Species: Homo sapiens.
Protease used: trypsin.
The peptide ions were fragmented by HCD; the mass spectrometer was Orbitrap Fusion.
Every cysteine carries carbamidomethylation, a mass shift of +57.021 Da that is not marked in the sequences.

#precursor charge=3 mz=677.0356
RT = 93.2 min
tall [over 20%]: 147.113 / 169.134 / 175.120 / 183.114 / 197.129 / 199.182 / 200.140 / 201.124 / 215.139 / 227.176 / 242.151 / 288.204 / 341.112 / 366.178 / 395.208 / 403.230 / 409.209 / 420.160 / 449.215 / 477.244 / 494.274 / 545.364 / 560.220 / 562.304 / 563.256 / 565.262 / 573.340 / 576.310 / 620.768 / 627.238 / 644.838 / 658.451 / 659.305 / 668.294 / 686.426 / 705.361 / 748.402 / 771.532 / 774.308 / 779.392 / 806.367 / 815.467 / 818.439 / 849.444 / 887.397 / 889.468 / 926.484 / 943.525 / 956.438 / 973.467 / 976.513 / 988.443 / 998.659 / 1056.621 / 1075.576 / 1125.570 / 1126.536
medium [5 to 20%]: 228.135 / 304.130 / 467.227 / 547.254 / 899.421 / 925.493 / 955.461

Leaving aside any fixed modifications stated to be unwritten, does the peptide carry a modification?
No, nothing to report.

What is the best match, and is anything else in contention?
VSNTYPDPVIQELAVDLR (very likely)

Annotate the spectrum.
mz,ion
175.120,y1+
288.204,y2+
403.230,y3+
409.209,internal PDPV
547.254,b5-H2O+
565.262,b5+
573.340,y5+
686.426,y6+
815.467,y7+
943.525,y8+
955.461,b9-H2O+
956.438,b9-NH3+
973.467,b9+
1056.621,y9+

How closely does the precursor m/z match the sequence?
Calculated m/z 677.0249 implies an error of +15.9 ppm.